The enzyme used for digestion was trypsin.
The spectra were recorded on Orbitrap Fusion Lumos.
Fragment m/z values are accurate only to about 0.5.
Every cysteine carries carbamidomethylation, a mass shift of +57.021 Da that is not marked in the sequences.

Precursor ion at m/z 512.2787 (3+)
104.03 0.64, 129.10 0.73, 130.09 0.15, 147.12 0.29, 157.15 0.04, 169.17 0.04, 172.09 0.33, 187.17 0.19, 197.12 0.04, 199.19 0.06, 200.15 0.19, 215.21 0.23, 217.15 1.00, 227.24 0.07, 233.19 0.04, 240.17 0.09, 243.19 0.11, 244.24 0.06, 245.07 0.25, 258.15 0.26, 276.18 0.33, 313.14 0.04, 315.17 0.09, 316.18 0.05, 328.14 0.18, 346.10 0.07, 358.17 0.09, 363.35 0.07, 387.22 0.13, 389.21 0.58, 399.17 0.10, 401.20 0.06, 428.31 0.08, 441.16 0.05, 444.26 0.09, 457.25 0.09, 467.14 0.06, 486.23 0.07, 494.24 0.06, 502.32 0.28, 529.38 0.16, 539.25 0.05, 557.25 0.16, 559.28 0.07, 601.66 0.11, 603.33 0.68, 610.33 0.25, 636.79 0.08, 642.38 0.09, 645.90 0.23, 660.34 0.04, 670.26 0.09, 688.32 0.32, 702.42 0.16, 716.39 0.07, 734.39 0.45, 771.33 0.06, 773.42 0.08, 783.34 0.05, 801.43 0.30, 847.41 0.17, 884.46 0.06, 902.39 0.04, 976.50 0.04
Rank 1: MLAKDELMTILEK
Certainty: 99%
PTMs: none
Molecular formula: C67H119N15O21S2
Monoisotopic mass: 1533.8146 Da
Backbone bonds with an ion: 12 of 12
Measured neutral mass: 1533.814 Da
Order not shown by the fragments: none
Marked peaks:
104.03 0.64 [immonium M], 129.10 0.73 [y1-H2O], 130.09 0.15 [?], 147.12 0.29 [y1], 157.15 0.04 [?], 169.17 0.04 [?], 172.09 0.33 [?], 187.17 0.19 [?], 197.12 0.04 [?], 199.19 0.06 [?], 200.15 0.19 [?], 215.21 0.23 [?], 217.15 1.00 [a2], 227.24 0.07 [?], 233.19 0.04 [?], 240.17 0.09 [?], 243.19 0.11 [?], 244.24 0.06 [?], 245.07 0.25 [b2], 258.15 0.26 [y2-H2O], 276.18 0.33 [y2], 313.14 0.04 [?], 315.17 0.09 [?], 316.18 0.05 [b3], 328.14 0.18 [?], 346.10 0.07 [?], 358.17 0.09 [?], 363.35 0.07 [?], 387.22 0.13 [?], 389.21 0.58 [y3], 399.17 0.10 [?], 401.20 0.06 [b7 2+], 428.31 0.08 [?], 441.16 0.05 [?], 444.26 0.09 [b4], 457.25 0.09 [?], 467.14 0.06 [?], 486.23 0.07 [?], 494.24 0.06 [?], 502.32 0.28 [y4], 529.38 0.16 [?], 539.25 0.05 [?], 557.25 0.16 [?], 559.28 0.07 [b5], 601.66 0.11 [?], 603.33 0.68 [y5], 610.33 0.25 [y10 2+], 636.79 0.08 [y11-H2O 2+], 642.38 0.09 [?], 645.90 0.23 [y11 2+], 660.34 0.04 [?], 670.26 0.09 [b6-H2O], 688.32 0.32 [b6], 702.42 0.16 [y12 2+], 716.39 0.07 [y6-H2O], 734.39 0.45 [y6], 771.33 0.06 [?], 773.42 0.08 [?], 783.34 0.05 [b7-H2O], 801.43 0.30 [b7], 847.41 0.17 [y7], 884.46 0.06 [?], 902.39 0.04 [?], 976.50 0.04 [y8]